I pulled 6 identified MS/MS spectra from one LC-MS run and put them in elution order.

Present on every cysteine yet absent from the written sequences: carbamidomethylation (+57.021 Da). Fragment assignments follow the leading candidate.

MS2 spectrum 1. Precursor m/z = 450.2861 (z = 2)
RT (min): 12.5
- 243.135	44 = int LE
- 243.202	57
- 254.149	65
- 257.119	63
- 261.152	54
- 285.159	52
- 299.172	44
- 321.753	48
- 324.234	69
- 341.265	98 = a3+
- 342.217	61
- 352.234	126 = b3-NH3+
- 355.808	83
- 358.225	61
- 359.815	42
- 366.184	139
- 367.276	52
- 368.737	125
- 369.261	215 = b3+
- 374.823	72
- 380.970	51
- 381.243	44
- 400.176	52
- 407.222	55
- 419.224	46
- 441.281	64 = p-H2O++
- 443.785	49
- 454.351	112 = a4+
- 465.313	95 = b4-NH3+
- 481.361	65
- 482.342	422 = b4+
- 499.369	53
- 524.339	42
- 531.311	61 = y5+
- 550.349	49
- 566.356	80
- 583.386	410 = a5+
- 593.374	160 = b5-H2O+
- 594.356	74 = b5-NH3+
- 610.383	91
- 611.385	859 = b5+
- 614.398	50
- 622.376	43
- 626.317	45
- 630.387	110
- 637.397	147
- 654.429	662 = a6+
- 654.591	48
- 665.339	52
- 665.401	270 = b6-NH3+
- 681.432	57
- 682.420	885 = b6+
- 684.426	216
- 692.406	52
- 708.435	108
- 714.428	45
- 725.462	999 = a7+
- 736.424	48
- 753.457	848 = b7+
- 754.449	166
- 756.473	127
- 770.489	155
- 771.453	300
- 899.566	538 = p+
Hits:
#1 RIVLEAAK [0.99]
PTMs: none
Calculated monoisotopic mass: 898.5600 Da
Backbone bonds with an ion: 5 of 7
Precursor neutral mass: 898.558 Da

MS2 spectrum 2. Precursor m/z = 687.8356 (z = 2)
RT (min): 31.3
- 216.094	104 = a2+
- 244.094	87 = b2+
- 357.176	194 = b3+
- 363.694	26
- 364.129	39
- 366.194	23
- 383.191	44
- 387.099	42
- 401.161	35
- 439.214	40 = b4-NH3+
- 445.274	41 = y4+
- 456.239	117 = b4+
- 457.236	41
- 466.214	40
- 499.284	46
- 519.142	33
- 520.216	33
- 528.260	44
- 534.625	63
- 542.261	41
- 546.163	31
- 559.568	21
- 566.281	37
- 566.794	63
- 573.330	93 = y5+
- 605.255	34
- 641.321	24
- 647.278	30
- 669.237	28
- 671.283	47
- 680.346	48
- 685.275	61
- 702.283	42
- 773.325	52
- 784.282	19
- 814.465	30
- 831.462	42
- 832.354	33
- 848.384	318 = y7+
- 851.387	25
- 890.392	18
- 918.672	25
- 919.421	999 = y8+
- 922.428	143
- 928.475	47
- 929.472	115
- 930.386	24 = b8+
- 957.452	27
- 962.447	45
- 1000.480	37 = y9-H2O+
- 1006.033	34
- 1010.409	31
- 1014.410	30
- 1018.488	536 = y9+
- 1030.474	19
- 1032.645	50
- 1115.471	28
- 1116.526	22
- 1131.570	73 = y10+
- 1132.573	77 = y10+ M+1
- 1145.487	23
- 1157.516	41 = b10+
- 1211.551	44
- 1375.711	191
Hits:
#1 NELVACDQNLAK [0.99]
PTMs: only the fixed ones
Calculated monoisotopic mass: 1373.6609 Da
Backbone bonds with an ion: 7 of 11
Precursor neutral mass: 1373.657 Da

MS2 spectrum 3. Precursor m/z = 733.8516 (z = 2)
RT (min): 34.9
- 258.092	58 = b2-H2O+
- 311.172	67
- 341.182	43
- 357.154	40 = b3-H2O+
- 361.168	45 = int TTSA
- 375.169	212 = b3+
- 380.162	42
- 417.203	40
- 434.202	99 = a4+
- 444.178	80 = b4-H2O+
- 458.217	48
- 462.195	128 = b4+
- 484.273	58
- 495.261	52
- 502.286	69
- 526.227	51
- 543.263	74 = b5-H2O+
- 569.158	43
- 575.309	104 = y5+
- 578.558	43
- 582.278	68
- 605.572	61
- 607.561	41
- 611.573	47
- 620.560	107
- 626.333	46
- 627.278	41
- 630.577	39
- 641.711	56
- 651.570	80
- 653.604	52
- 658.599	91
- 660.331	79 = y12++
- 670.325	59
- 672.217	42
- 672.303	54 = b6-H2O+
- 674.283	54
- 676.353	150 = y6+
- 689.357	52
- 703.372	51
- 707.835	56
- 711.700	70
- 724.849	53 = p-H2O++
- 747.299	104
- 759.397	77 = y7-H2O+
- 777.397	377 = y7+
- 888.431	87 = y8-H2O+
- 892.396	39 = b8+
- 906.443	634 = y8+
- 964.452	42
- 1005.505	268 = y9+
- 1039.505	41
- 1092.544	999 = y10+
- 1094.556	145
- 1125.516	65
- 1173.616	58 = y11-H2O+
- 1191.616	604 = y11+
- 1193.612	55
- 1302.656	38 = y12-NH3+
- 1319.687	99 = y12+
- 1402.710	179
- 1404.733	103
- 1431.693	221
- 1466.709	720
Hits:
#1 M[+15.9949]QVSVETTSALER [0.99]
PTMs: oxidation on M1
Calculated monoisotopic mass: 1465.7083 Da
Backbone bonds with an ion: 8 of 12
Precursor neutral mass: 1465.689 Da

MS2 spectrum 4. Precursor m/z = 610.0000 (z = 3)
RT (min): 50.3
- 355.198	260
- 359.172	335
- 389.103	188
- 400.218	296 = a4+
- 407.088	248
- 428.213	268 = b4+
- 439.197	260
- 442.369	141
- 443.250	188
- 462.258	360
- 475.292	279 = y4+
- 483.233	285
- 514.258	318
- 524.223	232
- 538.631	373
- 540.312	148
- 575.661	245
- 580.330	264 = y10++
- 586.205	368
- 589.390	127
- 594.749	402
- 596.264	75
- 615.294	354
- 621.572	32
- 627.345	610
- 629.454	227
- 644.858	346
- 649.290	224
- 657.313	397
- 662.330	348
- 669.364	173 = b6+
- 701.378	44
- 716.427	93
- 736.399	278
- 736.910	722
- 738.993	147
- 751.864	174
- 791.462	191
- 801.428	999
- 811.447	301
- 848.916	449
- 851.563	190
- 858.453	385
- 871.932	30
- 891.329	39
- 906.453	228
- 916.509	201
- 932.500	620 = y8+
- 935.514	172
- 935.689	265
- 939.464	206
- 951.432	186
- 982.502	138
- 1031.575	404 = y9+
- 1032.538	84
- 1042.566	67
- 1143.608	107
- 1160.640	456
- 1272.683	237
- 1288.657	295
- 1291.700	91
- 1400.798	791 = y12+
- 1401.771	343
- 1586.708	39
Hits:
#1 INEAIQQVSEQLTARK [0.90]
PTMs: none
Calculated monoisotopic mass: 1826.9850 Da
Backbone bonds with an ion: 5 of 15
Precursor neutral mass: 1826.978 Da

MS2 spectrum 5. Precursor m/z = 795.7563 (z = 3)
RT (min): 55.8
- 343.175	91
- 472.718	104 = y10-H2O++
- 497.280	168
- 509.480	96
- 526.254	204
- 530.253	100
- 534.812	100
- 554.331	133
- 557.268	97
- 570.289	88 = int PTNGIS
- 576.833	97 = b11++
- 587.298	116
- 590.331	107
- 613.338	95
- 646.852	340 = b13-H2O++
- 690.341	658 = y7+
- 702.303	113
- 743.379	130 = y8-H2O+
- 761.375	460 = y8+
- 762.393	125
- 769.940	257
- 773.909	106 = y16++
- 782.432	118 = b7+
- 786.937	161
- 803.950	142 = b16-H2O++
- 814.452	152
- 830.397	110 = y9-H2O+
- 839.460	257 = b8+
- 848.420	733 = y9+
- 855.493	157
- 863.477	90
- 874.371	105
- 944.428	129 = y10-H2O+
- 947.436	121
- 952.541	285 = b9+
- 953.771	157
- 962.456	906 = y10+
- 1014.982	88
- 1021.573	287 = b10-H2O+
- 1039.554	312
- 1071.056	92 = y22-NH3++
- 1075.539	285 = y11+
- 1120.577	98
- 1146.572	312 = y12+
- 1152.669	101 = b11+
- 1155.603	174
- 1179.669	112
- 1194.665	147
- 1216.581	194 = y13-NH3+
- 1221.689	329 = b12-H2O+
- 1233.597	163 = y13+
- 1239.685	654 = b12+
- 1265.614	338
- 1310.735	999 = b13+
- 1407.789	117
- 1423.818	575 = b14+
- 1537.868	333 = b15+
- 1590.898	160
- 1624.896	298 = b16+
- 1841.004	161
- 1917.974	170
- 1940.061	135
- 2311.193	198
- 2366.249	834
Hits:
#1 VKLEPTNGISISAINSAGSGENVK [0.90]
PTMs: none
Calculated monoisotopic mass: 2384.2547 Da
Backbone bonds with an ion: 10 of 23
Precursor neutral mass: 2384.247 Da

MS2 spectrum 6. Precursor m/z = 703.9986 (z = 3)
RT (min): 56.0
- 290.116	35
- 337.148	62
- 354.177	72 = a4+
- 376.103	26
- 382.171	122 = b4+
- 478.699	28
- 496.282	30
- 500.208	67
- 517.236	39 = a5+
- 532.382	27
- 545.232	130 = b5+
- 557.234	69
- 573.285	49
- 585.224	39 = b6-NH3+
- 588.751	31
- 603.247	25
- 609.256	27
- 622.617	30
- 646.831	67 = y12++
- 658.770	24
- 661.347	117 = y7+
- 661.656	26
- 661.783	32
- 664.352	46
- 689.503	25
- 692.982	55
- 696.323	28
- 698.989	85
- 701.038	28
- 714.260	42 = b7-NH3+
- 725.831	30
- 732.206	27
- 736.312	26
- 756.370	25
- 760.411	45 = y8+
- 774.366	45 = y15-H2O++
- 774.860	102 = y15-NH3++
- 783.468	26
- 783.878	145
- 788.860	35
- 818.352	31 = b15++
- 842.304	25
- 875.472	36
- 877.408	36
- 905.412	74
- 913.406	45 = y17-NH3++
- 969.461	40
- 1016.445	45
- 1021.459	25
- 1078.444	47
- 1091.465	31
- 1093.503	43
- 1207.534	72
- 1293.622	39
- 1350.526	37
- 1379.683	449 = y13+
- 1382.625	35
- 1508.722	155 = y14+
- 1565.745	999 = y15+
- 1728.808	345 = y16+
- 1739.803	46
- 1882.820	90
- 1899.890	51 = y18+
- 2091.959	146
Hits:
#1 [-17.0265]-QVGNYGESFDRNVGEGSALK [0.90]
PTMs: cyclisation to pyroglutamate on the N-terminus
Calculated monoisotopic mass: 2108.9763 Da
Backbone bonds with an ion: 9 of 19
Precursor neutral mass: 2108.974 Da

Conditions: Proteins were digested with trypsin. Recorded on timsTOF Pro.